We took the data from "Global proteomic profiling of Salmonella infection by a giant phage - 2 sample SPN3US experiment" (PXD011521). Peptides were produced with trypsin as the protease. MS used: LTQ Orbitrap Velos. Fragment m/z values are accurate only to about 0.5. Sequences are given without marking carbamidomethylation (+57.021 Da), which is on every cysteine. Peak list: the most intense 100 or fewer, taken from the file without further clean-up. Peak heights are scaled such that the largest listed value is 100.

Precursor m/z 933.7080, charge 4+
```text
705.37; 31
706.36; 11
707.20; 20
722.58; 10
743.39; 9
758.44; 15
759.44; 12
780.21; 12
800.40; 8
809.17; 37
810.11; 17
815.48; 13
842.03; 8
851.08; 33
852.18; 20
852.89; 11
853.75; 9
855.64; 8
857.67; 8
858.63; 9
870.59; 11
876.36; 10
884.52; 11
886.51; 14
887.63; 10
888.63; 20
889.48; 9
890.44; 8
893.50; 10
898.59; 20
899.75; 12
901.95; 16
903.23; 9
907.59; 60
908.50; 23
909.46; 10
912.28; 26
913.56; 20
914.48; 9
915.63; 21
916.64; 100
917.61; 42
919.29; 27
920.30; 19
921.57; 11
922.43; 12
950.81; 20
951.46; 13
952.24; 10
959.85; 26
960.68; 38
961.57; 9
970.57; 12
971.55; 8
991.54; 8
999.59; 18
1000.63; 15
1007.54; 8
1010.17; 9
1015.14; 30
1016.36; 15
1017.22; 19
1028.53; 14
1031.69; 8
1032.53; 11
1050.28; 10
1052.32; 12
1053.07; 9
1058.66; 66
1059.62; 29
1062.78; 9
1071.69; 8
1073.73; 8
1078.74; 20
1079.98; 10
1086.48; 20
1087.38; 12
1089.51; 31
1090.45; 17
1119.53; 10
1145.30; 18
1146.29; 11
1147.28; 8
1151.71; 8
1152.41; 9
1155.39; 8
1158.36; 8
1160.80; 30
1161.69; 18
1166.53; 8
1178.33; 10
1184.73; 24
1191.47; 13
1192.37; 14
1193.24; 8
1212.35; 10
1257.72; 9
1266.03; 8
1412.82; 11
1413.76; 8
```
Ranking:
1. LAVVSTANQDSPLM[Oxidation]GEAISGASGFPILGLDVWEHAY (moderate, 80%)
2. LAVVSTANQDSP[Oxidation]LMGEAISGASGFPILGLDVWEHAY (very low, 10%)
The site of the modification is ambiguous.
Precursor neutral mass: 3730.803 Da
What each peak is under the best match:
y17 2+	916.64
b22 2+	1058.66
b18 2+	907.59
y14 2+	809.17
b17 2+	851.08
y9	1089.51
y5	705.37
b24 2+	1160.80
b21 2+	1015.14
y7	919.29
b11	1086.48
y7 isotope	920.30
b10	999.59
y22 2+	1145.30
y9 isotope	1090.45
b11 isotope	1087.38
y5 isotope	706.36
b9	884.52
y12	1412.82
y8	1032.53
y12 isotope	1413.76
b24-H2O 2+	1151.71